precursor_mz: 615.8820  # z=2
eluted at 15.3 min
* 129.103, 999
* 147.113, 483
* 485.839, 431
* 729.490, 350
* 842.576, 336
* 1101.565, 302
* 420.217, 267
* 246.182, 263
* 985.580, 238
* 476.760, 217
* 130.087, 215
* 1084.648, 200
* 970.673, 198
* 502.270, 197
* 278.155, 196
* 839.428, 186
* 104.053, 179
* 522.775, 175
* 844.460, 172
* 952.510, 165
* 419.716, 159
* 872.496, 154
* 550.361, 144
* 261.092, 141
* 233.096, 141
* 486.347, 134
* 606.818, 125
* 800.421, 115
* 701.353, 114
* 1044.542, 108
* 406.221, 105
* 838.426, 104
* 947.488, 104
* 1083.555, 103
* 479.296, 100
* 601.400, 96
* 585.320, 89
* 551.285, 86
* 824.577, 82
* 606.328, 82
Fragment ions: y1 +K = 147.113, y2 +V = 246.182, y5 +EII = 601.400, y6 +K = 729.490, y7 +I = 842.576, y8 +K = 970.673, y8^2 = 485.839, y9^2 +E = 550.361, b2 +ME = 261.092, b4 +KI = 502.270, b7 +KEI = 872.496, b8 +I = 985.580, b9 +V = 1084.648, y1-H2O = 129.103, y1-NH3 = 130.087, a2 = 233.096, immonium M = 104.053
Proposed sequence: MEKIKEIIVK
Match confidence: 0.99
Chemical formula: C56H103N13O15S
Monoisotopic mass: 1229.7417 Da
Precursor mass error: +6.3 ppm
Bonds covered: 8 of 9
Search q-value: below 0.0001
From protein: Conserved hypothetical archaeal protein with 2 CBS domains (MMP0407, Q6M064)
Protein positions: 1-10
Taxon: Methanococcus maripaludis

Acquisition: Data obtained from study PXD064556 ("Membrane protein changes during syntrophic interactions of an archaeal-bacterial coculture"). The study's record names Nitratidesulfovibrio vulgaris str. Hildenborough and Methanococcus maripaludis S2. Recorded for this sample: material: whole cells; medium: CCMA medium, anaerobic, 37 °C; time: stationary phase. Cleavage enzyme: trypsin. Fragment spectra were generated by HCD and measured on Orbitrap Exploris 480.